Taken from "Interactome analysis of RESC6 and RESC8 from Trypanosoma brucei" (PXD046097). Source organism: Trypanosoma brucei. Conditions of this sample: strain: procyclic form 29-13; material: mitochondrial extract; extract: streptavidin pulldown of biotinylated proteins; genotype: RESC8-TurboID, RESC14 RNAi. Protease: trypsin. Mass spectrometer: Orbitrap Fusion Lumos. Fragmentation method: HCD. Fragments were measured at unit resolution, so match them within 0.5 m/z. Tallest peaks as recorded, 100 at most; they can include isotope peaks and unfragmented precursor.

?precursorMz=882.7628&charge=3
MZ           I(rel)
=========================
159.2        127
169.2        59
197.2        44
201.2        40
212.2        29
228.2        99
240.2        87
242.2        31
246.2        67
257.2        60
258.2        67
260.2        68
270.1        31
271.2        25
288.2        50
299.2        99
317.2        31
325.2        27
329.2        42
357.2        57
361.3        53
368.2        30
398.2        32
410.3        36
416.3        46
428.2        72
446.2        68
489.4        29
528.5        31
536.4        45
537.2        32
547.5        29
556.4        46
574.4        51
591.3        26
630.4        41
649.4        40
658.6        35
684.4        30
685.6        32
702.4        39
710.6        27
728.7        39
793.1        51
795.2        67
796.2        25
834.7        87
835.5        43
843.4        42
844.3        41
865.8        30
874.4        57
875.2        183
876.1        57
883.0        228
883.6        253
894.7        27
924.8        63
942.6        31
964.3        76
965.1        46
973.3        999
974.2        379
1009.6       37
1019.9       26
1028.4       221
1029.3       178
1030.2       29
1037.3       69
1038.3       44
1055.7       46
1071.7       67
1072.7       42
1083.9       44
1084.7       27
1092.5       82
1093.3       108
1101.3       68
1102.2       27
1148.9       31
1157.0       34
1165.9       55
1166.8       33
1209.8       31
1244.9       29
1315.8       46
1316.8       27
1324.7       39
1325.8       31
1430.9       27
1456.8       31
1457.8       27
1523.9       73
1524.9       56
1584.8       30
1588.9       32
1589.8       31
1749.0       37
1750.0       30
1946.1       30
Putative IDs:
  SASAEQQPVC[+57.0215]SADEDLREALQTIK, probability 99%
Formula: C108H180N32O43S; Theoretical neutral mass: 2645.2603 Da; Mass error: +2.4 ppm; Bonds covered: 15 of 23; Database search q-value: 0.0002; Species: Trypanosoma brucei; Precursor neutral mass: 2645.267 Da; Order not fixed by the main ion series: S1-A2, S11-A12, E14-D15, L16-L20, I23-K24
Identified fragments: 159.2 b2 | 228.2 b3-H2O | 242.2 y2-H2O | 246.2 b3 | 260.2 y2 | 299.2 b4-H2O | 317.2 b4 | 361.3 y3 | 428.2 b5-H2O | 446.2 b5 | 489.4 y4 | 536.4 y9++ | 556.4 b6-H2O | 574.4 b6 | 684.4 b7-H2O | 702.4 b7 | 875.2 y15++ | 924.8 y16++ | 973.3 y17++ | 1028.4 y18-H2O++ or y18-NH3++ | 1037.3 y18++ | 1071.7 y9 | 1072.7 y9 iso1 | 1092.5 y19-NH3++ or y19-H2O++ | 1101.3 y19++ | 1244.9 y22++ | 1315.8 y11 | 1316.8 y11 iso1 | 1430.9 y12 | 1588.9 y14 | 1589.8 y14 iso1 | 1749.0 y15 | 1750.0 y15 iso1